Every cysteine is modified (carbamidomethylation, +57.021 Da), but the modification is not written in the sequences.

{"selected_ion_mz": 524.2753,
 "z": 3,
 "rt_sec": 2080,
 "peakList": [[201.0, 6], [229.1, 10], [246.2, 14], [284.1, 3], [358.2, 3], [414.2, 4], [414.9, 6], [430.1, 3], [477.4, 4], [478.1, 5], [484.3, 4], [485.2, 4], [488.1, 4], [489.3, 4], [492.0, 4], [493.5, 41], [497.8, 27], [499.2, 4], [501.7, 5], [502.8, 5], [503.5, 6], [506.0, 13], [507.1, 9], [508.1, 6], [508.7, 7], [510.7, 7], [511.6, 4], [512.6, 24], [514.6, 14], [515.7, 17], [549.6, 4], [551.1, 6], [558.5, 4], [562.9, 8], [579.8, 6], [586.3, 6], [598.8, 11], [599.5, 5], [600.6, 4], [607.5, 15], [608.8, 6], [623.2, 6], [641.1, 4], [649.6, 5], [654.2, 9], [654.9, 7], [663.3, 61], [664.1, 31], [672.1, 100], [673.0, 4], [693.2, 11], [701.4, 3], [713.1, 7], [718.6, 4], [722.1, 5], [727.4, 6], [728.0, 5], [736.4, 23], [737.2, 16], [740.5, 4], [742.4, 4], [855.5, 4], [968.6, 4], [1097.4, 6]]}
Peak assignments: 246.2 -> y2, 701.4 -> y5, 493.5 -> y7++, 551.1 -> y8++, 607.5 -> y9++, 672.1 -> y10++, 736.4 -> y11++, 229.1 -> b2, 586.3 -> b5, 742.4 -> b6, 663.3 -> b10++, 713.1 -> b11++, 654.2 -> b10-H2O++
What it could be:
* VEELDRKYYEVK - 0.99
Molecular formula: C71H111N17O23 | Bonds covered: 9 of 11 | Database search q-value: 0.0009 | Protein match: Structural maintenance of chromosomes protein 3 (SMC3, Q9UQE7) | Precursor neutral mass: 1569.804 Da

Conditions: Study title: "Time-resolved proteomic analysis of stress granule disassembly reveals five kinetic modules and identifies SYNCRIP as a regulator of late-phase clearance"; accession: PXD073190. The sample is from Homo sapiens. Recorded for this sample: strain: HEK293T; material: stress granule cores (cells); genotype: Halo-FLAG-G3BP1 expression; treatment: sodium arsenite stress then recovery, VL1 UV crosslinking; dose: 300 µM arsenite, 30 min; extract: anti-FLAG immunoprecipitation of G3BP1-proximal proteins. enzyme=trypsin. Mass spectrometer LTQ Orbitrap, fragmentation CID. Fragment m/z values are accurate only to about 0.5.